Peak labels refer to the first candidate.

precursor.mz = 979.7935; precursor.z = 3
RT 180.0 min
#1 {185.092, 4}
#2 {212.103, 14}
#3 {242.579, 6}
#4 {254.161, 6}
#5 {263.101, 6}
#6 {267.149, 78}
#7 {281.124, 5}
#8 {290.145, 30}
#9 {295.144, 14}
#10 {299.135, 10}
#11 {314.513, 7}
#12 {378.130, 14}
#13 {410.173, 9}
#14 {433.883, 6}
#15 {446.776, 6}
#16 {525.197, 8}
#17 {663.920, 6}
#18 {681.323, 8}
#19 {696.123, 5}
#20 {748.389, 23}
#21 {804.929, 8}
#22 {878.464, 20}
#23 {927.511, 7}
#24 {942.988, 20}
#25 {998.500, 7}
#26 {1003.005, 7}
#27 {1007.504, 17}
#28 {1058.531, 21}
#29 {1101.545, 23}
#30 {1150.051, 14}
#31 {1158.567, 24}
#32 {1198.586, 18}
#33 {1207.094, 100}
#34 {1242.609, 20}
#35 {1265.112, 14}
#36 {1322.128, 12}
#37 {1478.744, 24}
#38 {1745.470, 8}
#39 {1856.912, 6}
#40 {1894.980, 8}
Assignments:
y2: 290.145
y5: 681.323
y8: 998.500
y10: 1242.609
y12++: 748.389
y13++: 804.929
y14++: 878.464
y15++: 942.988
y16++: 1007.504
y18++: 1101.545
y19++: 1158.567
y20++: 1207.094
y22++: 1322.128
b2: 295.144
b3: 410.173
b4: 525.197
y12-NH3: 1478.744
y19-NH3++: 1150.051
y20-NH3++: 1198.586
a2: 267.149
internal-PN: 212.103
internal-PR: 254.161
internal-FD: 263.101
internal-PNS-H2O: 281.124
internal-PNS: 299.135
internal-FDD: 378.130
Peptide: FFDDPNSTEEFLPRPFGIFYVEDR - almost certain
PTMs: none
Elemental formula: C138H189N31O41
Calculated mass: 2936.3657 Da
Precursor error: -2.4 ppm
Share of listed intensity explained: 83%
Cleavages seen: 14 of 23
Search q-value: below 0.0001
Taxon: Chlorobaculum tepidum
Observed mass: 2936.359 Da
Residues whose order the peaks leave open: S7-T8, P13-R14, P15-F16, G17-F19, Y20-E22, D23-R24

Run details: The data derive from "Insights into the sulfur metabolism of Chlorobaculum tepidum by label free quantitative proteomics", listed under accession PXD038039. The sample originates from Chlorobaculum tepidum TLS. Sample conditions: material: whole cell lysate; time: 40 hours post incubation. The proteins were cleaved with trypsin. Fragmentation technique: HCD.